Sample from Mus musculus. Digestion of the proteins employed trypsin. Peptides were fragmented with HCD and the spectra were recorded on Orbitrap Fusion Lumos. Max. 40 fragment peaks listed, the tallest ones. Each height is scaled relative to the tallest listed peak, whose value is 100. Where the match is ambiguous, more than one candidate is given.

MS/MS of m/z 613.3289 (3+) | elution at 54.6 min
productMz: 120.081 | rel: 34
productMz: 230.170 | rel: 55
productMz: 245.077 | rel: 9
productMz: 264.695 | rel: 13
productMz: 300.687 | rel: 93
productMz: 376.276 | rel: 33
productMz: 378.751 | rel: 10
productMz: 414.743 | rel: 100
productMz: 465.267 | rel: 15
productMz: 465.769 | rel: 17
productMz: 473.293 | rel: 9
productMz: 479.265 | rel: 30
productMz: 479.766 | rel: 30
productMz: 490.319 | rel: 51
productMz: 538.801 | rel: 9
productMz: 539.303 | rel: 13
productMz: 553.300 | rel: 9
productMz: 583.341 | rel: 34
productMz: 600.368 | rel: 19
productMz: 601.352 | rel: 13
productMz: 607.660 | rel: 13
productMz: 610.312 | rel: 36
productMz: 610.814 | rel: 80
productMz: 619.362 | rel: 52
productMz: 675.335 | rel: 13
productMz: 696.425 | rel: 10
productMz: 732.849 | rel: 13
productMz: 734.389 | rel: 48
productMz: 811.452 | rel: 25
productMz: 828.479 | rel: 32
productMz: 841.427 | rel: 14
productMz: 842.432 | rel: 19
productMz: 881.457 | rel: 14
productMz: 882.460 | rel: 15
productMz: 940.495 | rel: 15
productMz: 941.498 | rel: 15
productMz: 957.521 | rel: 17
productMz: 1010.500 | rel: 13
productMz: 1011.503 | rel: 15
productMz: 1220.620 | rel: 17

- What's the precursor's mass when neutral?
  1836.965 Da, found by subtracting 1.00728 from the m/z and multiplying the difference by 3.

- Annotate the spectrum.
  376.276: y1
490.319: y2
619.362: y3
734.389: y4
881.457: y5
1010.500: y6
600.368: b3
300.687: b3 2+
828.479: b5
414.743: b5 2+
957.521: b6
479.265: b6 2+
610.312: b8 2+
473.293: y2-NH3
601.352: y3-H2O
583.341: b3-NH3
696.425: b4-NH3
811.452: b5-NH3
940.495: b6-NH3
245.077: DE internal
120.081: immonium F
230.170: cleaved tag
479.766: b6 2+ 13C
882.460: y5 13C
941.498: b6-NH3 13C
1011.503: y6 13C

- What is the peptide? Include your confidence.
  [TMT6plex]-RVDIDEFDENK[TMT6plex]
How sure: 0.99
Other candidates: none

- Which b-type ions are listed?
  b3, b5, b6 and b8.

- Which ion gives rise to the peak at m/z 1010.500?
  The peak at m/z 1010.500 is assigned to y6, which represents the last 6 residues (EFDENK), charge 1+.

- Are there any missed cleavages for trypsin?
  Yes, 1: after R1.